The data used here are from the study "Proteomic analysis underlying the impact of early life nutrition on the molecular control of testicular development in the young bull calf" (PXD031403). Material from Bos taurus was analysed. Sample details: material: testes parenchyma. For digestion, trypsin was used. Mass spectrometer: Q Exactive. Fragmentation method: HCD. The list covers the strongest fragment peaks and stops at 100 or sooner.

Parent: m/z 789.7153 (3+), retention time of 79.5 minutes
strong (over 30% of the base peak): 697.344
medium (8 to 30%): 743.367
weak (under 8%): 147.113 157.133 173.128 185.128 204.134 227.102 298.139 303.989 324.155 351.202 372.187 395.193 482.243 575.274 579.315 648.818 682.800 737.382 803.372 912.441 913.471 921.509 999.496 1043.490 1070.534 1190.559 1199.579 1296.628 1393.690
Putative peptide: FPQSVYQMSVSEAAVPGEEVGR
Probability correct: 0.60
Neutral mass: 2366.124 Da
Matched peaks: y(7) = 743.367; y(7)++ = 372.187; y(9) = 913.471